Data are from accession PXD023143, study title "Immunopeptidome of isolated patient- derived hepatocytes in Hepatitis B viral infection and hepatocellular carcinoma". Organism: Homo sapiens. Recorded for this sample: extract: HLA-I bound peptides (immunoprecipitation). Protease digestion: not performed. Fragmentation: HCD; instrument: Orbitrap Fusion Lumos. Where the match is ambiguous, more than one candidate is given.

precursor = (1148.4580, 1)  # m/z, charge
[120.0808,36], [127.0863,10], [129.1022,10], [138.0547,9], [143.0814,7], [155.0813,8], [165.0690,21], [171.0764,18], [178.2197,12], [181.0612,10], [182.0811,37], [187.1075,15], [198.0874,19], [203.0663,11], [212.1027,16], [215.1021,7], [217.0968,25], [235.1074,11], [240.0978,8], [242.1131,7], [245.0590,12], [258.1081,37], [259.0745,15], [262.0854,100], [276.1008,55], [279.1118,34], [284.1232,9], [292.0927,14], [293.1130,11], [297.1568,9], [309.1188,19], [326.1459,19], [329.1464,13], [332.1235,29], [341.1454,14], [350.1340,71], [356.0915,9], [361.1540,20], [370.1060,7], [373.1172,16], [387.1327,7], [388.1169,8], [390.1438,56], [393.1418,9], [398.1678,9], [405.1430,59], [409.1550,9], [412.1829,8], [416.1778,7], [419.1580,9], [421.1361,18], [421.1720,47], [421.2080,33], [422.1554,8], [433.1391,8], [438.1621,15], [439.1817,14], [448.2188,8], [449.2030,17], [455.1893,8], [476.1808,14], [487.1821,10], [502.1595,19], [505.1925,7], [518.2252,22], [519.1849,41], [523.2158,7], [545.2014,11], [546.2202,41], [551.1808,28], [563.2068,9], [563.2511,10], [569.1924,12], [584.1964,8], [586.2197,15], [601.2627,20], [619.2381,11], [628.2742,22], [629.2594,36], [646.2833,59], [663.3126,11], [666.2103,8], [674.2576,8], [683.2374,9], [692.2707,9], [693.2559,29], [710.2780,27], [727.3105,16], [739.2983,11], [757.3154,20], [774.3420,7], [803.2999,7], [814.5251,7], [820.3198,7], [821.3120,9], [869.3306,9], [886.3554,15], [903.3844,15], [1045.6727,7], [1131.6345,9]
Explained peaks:
y1	182.0811
y3	439.1817
y4	586.2197
b2	235.1074
b3	350.1340
b4	449.2030
b5	563.2511
b6	710.2780
y2-H2O	293.1130
y3-H2O	421.1720
y4-NH3	569.1924
y5-NH3	683.2374
b5-NH3	546.2202
b6-CH4SO	646.2833
b6-H2O	692.2707
b6-NH3	693.2559
b7-CH4SO	774.3420
b7-NH3	821.3120
b8-CH4SO	903.3844
a4	421.2080
Imm-F	120.0808
Possible sequences:
#1 FSDVNM(ox)QEY 99%
Modified residues: oxidation on M6 | Molecular formula: C49H69N11O19S | Monoisotopic mass: 1147.4492 Da | Precursor mass error: +1.3 ppm | Species: Homo sapiens | Observed mass: 1147.451 Da | Stretches of unproven order: F1-S2, Q7-E8